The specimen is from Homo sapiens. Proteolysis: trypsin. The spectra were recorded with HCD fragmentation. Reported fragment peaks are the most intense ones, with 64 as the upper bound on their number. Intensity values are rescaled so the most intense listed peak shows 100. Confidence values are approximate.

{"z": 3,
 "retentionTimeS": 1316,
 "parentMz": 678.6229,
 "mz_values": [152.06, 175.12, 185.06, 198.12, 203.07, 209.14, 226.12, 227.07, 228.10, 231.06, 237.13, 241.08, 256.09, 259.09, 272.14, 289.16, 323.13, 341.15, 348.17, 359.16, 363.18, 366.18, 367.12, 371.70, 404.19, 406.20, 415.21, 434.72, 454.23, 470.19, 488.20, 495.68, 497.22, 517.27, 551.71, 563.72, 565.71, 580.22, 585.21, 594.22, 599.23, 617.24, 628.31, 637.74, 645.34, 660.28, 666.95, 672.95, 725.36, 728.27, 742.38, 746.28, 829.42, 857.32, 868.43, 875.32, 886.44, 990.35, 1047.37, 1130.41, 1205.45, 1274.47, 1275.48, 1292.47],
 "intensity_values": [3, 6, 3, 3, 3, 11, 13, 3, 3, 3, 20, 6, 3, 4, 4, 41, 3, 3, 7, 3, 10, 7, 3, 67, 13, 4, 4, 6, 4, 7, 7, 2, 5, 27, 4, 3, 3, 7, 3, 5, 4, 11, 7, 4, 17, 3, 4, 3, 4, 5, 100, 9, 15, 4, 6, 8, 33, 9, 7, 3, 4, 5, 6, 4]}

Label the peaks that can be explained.
175.12 y1 +R, 289.16 y2 +N, 404.19 y3 +N[+0.9840], 517.27 y4 +L, 645.34 y5 +Q, 742.38 y6 +P, 371.70 y6++, 829.42 y7 +S, 415.21 y7++, 886.44 y8 +G, 231.06 b2 +DD, 359.16 b3 +K, 488.20 b4 +E, 617.24 b5 +E, 746.28 b6 +E, 875.32 b7 +E, 990.35 b8 +D, 495.68 b8++, 1047.37 b9 +G, 1205.45 b11 +TG, 1292.47 b12 +S, 272.14 y2-NH3, 628.31 y5-NH3, 725.36 y6-NH3, 363.18 y6-NH3++, 406.20 y7-H2O++, 868.43 y8-H2O, 434.72 y8-H2O++, 341.15 b3-H2O, 470.19 b4-H2O, 599.23 b5-H2O, 728.27 b6-H2O, 857.32 b7-H2O, 1130.41 b10-H2O, 565.71 b10-H2O++, 594.22 b11-H2O++, 1274.47 b12-H2O, 637.74 b12-H2O++, 203.07 a2, 672.95 parent-NH3+++, 198.12 internal PQ-CO, 226.12 internal PQ, 241.08 internal EE-H2O, 259.09 internal EE, 454.23 internal PQLN[+0.9840], 1275.48 b12-H2O isotope

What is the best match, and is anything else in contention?
DDKEEEEDGTGSPQLN[+0.9840]NR (prob. 99%)

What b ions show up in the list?
b2, b3, b4, b5, b6, b7, b8, b9, b11 and b12.

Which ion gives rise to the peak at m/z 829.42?
The peak at m/z 829.42 is the ion y7, which here means the last 7 residues (SPQLNNR), charge 1+.

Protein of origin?
Beta-arrestin-1 (ARRB1, P49407), residues 401 to 418.